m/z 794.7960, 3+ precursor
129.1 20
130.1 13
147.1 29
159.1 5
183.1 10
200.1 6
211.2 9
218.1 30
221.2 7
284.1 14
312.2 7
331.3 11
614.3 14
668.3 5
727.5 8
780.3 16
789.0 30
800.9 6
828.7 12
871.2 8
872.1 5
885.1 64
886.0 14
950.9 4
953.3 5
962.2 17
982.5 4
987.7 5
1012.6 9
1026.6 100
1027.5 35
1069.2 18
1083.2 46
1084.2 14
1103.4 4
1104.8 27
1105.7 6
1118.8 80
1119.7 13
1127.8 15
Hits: {"STITSREVQTAVRLLLPGELAK": "probable"}
PTMs: none; Molecular formula: C104H184N30O33; Monoisotopic mass: 2381.3642 Da; Mass error: +0.8 ppm; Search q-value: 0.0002; Precursor neutral mass: 2381.366 Da; Residues whose order the peaks leave open: S1-T10, A11-L15, P17-G18
Peak labels:
147.1 y1
218.1 y2
331.3 y3
614.3 y6
727.5 y7
1103.4 b10
828.7 b15++
885.1 b16++
962.2 b18++
1026.6 b19++
1083.2 b20++
1118.8 b21++
129.1 y1-H2O
200.1 y2-H2O
284.1 b3-H2O
953.3 b18-H2O++
789.0 parent-H2O+++

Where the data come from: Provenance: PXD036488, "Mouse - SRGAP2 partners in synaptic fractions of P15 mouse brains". The sample was prepared from Mus musculus. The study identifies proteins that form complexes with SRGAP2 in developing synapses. Conditions of this sample: strain: Swiss; material: brain synaptic membrane fraction; time: postnatal day 15; extract: co-immunoprecipitation, on-bead tryptic digest. Cleaved with trypsin. Fragmentation was carried out by HCD, with Orbitrap Fusion as the instrument. Fragment m/z values are accurate only to about 0.5.